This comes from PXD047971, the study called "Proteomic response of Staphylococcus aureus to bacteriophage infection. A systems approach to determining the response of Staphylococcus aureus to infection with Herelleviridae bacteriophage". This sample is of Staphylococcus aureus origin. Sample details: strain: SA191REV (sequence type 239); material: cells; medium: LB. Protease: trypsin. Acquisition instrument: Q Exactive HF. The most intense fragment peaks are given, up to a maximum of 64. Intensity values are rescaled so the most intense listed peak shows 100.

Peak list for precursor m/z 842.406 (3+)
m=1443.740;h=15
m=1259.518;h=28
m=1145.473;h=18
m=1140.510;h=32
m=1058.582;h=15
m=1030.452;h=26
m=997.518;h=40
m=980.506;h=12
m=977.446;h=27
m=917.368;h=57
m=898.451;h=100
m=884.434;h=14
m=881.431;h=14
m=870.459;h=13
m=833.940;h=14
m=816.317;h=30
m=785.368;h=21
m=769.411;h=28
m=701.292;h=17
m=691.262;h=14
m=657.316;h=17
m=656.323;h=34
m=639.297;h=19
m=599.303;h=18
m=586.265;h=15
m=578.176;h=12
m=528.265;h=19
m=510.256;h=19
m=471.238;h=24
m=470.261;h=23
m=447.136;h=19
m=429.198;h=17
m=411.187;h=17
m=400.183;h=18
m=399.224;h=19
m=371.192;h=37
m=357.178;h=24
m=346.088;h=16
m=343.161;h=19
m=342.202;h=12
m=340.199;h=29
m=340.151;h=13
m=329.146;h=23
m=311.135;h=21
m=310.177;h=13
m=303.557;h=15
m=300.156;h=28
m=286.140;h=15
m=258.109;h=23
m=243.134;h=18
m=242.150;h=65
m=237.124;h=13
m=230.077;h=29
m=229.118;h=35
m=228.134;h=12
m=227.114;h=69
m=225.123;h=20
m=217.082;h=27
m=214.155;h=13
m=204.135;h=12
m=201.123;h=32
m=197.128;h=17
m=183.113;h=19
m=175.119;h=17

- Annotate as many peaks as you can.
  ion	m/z
y2	227.114
y3	340.199
y4	471.238
y5	586.265
y6	701.292
y7	816.317
y8	917.368
y9	1030.452
y10	1145.473
y11	1259.518
b2	242.150
b3	371.192
b4	470.261
b5	599.303
b6	656.323
b7	769.411
b8	898.451
b9	997.518
b2-NH3	225.123
b6-NH3	639.297
b8-NH3	881.431
a2	214.155
a8	870.459
int. EV-CO	201.123
int. TD	217.082
int. EV	229.118
int. ND	230.077
int. LE	243.134
int. QE	258.109
int. VEG	286.140
int. EGL	300.156
int. VND	329.146
int. LEV	342.202
int. NDL	343.161
int. DDD	346.088
int. QEV	357.178
int. VEGL	399.224
int. AVND	400.183
int. EGLE	429.198
int. TDDD	447.136

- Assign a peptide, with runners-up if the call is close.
  IQEVEGLEVVAVNDLTDDDMLAH [0.99]

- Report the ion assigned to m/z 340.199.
  m/z 340.199: y3, the last 3 residues (LAH), charge 1+.

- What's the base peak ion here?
  The signal at m/z 898.451 corresponds to b8, namely the first 8 residues (IQEVEGLE), charge 1+.

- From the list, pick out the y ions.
  y2, y3, y4, y5, y6, y7, y8, y9, y10 and y11.